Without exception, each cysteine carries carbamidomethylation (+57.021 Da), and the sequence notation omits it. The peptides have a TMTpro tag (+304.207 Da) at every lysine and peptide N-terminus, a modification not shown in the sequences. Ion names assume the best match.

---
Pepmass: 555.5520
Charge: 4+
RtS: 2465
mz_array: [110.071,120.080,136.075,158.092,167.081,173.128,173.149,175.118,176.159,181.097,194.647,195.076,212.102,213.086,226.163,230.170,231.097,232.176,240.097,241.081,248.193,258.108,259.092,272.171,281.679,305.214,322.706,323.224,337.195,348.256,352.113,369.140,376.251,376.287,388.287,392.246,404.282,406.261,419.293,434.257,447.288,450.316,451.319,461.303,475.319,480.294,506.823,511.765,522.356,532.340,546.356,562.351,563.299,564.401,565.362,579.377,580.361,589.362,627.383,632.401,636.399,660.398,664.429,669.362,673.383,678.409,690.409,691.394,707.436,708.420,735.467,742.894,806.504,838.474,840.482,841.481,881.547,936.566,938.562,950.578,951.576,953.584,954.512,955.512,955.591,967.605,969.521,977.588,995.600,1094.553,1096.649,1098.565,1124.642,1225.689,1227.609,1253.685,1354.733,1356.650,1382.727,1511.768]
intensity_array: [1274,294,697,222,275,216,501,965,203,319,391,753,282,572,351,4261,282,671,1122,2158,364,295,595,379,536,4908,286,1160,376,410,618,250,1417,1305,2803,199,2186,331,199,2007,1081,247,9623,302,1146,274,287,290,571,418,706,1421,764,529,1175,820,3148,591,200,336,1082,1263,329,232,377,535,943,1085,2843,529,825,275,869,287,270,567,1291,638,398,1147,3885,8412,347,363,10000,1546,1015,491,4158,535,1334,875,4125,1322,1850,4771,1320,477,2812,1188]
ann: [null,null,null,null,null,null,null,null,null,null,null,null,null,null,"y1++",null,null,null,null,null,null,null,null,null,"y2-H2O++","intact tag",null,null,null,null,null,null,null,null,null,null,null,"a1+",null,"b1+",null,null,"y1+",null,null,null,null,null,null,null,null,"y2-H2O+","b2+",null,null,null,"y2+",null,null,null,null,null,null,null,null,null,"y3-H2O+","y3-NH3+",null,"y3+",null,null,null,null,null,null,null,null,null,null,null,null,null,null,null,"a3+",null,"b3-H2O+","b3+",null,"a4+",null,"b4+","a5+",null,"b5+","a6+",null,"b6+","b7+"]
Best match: EEKEEEEQEK (0.99)
Modifications: only the fixed ones | Calculated monoisotopic mass: 2218.1787 Da | Matched intensity: 38%

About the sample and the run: The material is from Mus musculus. Cell lysis in SDS/TEAB, S-trap trypsin digestion, TMTpro labelling, basic pH fractionation into 12 concatenated fractions; part analysed as total proteome, rest Fe-NTA phosphopeptide enriched; nanoLC C18 120 min gradient, Orbitrap Eclipse DDA. Digested with trypsin.